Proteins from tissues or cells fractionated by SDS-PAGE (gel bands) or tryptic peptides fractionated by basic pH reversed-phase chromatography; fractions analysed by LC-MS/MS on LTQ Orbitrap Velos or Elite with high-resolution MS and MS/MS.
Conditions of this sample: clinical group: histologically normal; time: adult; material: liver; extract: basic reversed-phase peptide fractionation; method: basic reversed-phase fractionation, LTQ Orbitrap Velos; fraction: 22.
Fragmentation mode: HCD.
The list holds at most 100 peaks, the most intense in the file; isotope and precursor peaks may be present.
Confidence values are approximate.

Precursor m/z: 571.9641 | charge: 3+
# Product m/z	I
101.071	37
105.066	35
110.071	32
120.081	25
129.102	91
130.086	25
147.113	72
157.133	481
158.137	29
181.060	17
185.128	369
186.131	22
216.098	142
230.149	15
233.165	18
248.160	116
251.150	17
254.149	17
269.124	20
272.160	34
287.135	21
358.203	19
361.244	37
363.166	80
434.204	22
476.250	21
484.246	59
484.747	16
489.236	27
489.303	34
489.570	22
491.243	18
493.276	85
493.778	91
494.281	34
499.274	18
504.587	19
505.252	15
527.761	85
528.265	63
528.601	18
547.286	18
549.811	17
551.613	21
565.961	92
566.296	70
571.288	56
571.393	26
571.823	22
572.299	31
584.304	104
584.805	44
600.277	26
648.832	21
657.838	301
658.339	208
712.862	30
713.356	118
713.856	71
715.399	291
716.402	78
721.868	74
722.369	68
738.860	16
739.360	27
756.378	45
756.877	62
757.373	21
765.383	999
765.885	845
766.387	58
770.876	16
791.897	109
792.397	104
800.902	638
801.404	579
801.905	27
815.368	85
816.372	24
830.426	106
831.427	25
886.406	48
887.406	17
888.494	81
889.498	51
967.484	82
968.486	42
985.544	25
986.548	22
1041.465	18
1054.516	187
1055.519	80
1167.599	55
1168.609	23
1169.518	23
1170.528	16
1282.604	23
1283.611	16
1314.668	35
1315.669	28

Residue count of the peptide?
15 residues long.

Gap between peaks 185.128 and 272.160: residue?
The interval measures 87.032 and matches serine (S), residue mass 87.032.

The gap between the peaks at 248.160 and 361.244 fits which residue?
It works out to 113.084, which fits leucine or isoleucine (L/I) (residue mass 113.084).

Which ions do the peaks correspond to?
147.113  y1 +K
248.160  y2 +T
361.244  y3 +L
489.303  y4 +Q
715.399  y6 +PE
358.203  y6++
830.426  y7 +D
967.484  y8 +H
484.246  y8++
1054.516  y9 +S
527.761  y9++
1167.599  y10 +L
584.304  y10++
1314.668  y11 +F
657.838  y11++
721.868  y12++ +Q
765.383  y13++ +S
800.902  y14++ +A
185.128  b2 +LA
272.160  b3 +S
547.286  b5 +QF
129.102  y1-H2O
130.086  y1-NH3
230.149  y2-H2O
648.832  y11-H2O++
712.862  y12-H2O++
713.356  y12-NH3++
756.378  y13-H2O++
791.897  y14-H2O++
254.149  b3-H2O
491.243  b9-H2O++
157.133  a2
565.961  precursor-H2O+++
216.098  int(SQ)
269.124  int(ASQ-H2O)
287.135  int(ASQ)
363.166  int(SQF)
434.204  int(ASQF)
476.250  int(SQFL)
101.071  imm Q
110.071  imm H
120.081  imm F
158.137  a2 isotope
186.131  b2 isotope
484.747  y8++ isotope
528.265  y9++ isotope
566.296  precursor-H2O+++ isotope
584.805  y10++ isotope
658.339  y11++ isotope
713.856  y12-NH3++ isotope
716.402  y6 isotope
722.369  y12++ isotope
756.877  y13-H2O++ isotope
757.373  y13-H2O++ 2nd isotope
765.885  y13++ isotope
766.387  y13++ 2nd isotope
792.397  y14-H2O++ isotope
801.404  y14++ isotope
801.905  y14++ 2nd isotope
831.427  y7 isotope
968.486  y8 isotope
1055.519  y9 isotope
1168.609  y10 isotope
1315.669  y11 isotope

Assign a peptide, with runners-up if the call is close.
LASQFLSHDPEQLTK 99%

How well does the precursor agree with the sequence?
We calculate m/z 571.9651, so the error is -1.7 ppm.

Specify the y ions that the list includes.
y1, y2, y3, y4, y6, y7, y8, y9, y10, y11, y12, y13 and y14.